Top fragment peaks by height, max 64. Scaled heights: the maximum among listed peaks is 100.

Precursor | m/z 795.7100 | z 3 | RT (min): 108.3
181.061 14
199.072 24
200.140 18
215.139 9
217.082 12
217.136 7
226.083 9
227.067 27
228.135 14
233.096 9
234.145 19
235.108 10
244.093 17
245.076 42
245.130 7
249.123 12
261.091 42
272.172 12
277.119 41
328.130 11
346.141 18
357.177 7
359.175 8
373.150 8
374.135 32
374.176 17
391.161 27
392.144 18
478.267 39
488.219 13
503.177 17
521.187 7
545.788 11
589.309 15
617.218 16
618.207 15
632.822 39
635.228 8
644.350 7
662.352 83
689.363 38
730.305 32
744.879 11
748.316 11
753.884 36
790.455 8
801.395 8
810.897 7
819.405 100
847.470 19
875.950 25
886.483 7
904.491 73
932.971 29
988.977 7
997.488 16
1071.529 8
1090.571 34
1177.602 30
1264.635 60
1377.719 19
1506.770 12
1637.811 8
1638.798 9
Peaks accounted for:
m/z 234.145: y2 +SK
m/z 478.267: y4 +PF
m/z 662.352: y6 +PS
m/z 790.455: y7 +K
m/z 847.470: y8 +G
m/z 904.491: y9 +G
m/z 1090.571: y10 +W
m/z 545.788: y10²⁺
m/z 1177.602: y11 +S
m/z 589.309: y11²⁺
m/z 1264.635: y12 +S
m/z 632.822: y12²⁺
m/z 1377.719: y13 +I
m/z 689.363: y13²⁺
m/z 1506.770: y14 +E
m/z 753.884: y14²⁺
m/z 1637.811: y15 +M
m/z 819.405: y15²⁺
m/z 875.950: y16²⁺ +I
m/z 932.971: y17²⁺ +N
m/z 997.488: y18²⁺ +E
m/z 245.076: b2 +ED
m/z 392.144: b3 +F
m/z 521.187: b4 +E
m/z 635.228: b5 +N
m/z 748.316: b6 +I
m/z 886.483: y9-H2O
m/z 744.879: y14-H2O²⁺
m/z 810.897: y15-NH3²⁺
m/z 988.977: y18-NH3²⁺
m/z 227.067: b2-H2O
m/z 374.135: b3-H2O
m/z 503.177: b4-H2O
m/z 617.218: b5-H2O
m/z 618.207: b5-NH3
m/z 730.305: b6-H2O
m/z 217.082: a2
m/z 200.140: int NI-CO
m/z 217.136: int IM-CO
m/z 226.083: int EN-H2O
m/z 228.135: int NI
m/z 233.096: int ME-CO
m/z 235.108: int FS
m/z 244.093: int EN
m/z 245.130: int IM
m/z 249.123: int FE-CO
m/z 261.091: int ME
m/z 277.119: int FE
m/z 357.177: int ENI
m/z 359.175: int NIM
m/z 373.150: int FEN-H2O
m/z 374.176: int IME
m/z 391.161: int FEN
m/z 488.219: int ENIM
Peptide: EDFENIMEISSWGGKPSPFSK
Reliability: near certain
PTMs: none
Monoisotopic mass: 2384.0995 Da
Precursor error: +3.6 ppm
Protein: Replication factor C subunit 1 (RFC1, P35251)
Species: Homo sapiens
Precursor neutral mass: 2384.108 Da
Stretches of unproven order: E1-D2, P16-S17, P18-F19, S20-K21

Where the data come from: The sample was sourced from Homo sapiens. Sample details: treatment: SP1 motif DNA; method: label-free; digestion: trypsin and LysC. Digestion enzyme: trypsin. The data were collected using HCD fragmentation.